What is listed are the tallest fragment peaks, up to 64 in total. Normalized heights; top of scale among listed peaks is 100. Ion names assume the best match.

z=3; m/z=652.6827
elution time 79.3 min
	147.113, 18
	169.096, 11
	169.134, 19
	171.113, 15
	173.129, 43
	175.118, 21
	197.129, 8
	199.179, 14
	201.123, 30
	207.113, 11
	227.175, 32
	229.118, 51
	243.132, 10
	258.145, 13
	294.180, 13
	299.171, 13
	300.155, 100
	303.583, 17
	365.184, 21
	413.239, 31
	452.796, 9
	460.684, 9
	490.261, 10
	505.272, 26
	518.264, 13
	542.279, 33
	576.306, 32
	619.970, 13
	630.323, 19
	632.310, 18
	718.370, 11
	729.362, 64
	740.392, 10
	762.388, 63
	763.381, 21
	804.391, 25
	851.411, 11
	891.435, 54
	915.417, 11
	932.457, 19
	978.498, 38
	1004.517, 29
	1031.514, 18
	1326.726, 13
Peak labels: y(1) +K 147.11; y(2) +F 294.18; y(6) 804.39; y(7) +Q 932.46; y(8) +V 1031.51; y(11) +PVV 1326.73; b(2) +SL 201.12; b(3) +G 258.15; b(6) +LQM 630.32; y(6)-CH4SO 740.39; y(7)-NH3 915.42; a(2) 173.13; GLQ internal 299.17
Ranked matches: {"SLGLQMPVVVQSM(+15.99)YIFK": "99%"}
Modifications: oxidation on M13 | Chemical formula: C90H146N20O24S2 | Calculated mass: 1955.0260 Da | Precursor mass error: +0.1 ppm | Cleavages seen: 8 of 16 | Protein: Phytanoyl-CoA dioxygenase domain-containing protein 1 (PHYHD1, Q0IIB1) | Measured neutral mass: 1955.026 Da

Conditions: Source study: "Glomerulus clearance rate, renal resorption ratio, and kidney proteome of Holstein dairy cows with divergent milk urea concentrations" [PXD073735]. The sample was prepared from Bos taurus. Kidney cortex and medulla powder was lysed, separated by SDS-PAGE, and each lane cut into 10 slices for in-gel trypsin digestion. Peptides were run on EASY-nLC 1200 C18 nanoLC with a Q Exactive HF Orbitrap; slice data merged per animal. Sample details: strain: German Holstein; material: kidney cortex and medulla; medium: total mixed ration, 15% crude protein. Protease: trypsin. Acquisition was done on Q Exactive HF.